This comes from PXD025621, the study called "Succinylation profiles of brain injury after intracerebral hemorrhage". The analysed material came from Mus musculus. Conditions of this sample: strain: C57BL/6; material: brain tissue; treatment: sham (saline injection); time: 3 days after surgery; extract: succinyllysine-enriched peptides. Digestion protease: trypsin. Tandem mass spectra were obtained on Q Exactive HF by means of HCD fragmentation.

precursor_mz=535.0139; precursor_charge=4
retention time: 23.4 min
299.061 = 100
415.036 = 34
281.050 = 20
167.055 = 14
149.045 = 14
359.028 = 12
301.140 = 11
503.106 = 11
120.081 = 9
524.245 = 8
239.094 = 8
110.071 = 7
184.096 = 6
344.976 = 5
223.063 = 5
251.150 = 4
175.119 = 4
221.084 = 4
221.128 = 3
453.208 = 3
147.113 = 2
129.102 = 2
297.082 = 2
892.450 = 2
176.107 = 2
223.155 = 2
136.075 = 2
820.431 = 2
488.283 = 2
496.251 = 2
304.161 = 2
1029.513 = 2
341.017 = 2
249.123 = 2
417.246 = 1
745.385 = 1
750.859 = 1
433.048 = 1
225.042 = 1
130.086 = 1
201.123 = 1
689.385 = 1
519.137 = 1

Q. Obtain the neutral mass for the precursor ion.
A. Subtract 1.00728 from the m/z and multiply the result by 4: 2136.026 Da.

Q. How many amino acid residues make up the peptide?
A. Residues: 17.

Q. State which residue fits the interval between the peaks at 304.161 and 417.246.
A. Here the gap is 113.085, a match for leucine or isoleucine (L/I) with its residue mass of 113.084.

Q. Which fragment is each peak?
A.
y1 +R	175.119
y2 +E	304.161
y3 +I	417.246
y4 +A	488.283
y6 +EQ	745.385
y7 +F	892.450
y8 +H	1029.513
y11^2+ +NEK(succ)	750.859
b2 +HL	251.150
b4 +SD	453.208
b5 +A	524.245
a2	223.155
a5	496.251
H immonium	110.071
F immonium	120.081

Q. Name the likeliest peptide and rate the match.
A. HLSDAINEK(succ)HFEQAIER - high, 99%